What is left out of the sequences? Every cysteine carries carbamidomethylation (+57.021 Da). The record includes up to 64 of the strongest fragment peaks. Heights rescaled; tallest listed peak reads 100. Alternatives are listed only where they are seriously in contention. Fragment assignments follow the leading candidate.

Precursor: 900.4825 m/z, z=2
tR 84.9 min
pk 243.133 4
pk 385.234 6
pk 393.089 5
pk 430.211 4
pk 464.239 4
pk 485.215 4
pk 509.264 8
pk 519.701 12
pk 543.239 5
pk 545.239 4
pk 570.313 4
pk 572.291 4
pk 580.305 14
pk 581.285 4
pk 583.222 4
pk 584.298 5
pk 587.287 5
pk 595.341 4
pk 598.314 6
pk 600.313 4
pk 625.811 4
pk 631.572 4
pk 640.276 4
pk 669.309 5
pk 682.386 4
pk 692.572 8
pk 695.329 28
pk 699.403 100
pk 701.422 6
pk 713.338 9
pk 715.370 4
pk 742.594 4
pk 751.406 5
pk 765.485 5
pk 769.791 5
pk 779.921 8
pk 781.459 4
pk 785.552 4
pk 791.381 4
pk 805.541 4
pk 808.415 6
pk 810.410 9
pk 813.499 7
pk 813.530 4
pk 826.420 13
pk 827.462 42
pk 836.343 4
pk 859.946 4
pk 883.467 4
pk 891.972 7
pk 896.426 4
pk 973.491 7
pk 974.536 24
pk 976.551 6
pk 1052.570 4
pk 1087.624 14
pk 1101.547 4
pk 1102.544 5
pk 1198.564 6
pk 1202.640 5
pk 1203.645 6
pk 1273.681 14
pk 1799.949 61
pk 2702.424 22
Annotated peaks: 243.133 = b2, 509.264 = b5-H2O, 580.305 = b6-H2O, 581.285 = b6-NH3, 598.314 = b6, 682.386 = y6-NH3, 695.329 = b7-H2O, 699.403 = y6, 713.338 = b7, 808.415 = b8-H2O, 826.420 = b8, 827.462 = y7, 891.972 = parent-NH3++, 973.491 = b9, 974.536 = y8, 1087.624 = y9, 1101.547 = b10, 1202.640 = y10, 1203.645 = y10 13C, 1273.681 = y11, 1799.949 = parent
Putative peptide: ELGLNADLFQPTNLVR
P(correct): 90%
Monoisotopic mass: 1798.9577 Da; Precursor mass error: -4.1 ppm; Intensity explained: 63%; Bonds covered: 7 of 15; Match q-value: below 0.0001; Protein's organism: Bos taurus; Neutral mass: 1798.950 Da; Stretches of unproven order: E1-L2, G3-N5, P11-R16

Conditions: The biological source of the sample is Bos taurus. The sample: strain: Holstein (donor dams); material: pooled embryos; setting: developed in vivo; time: blastocyst. Enzymatic digestion was performed using trypsin. These spectra were measured on timsTOF Pro.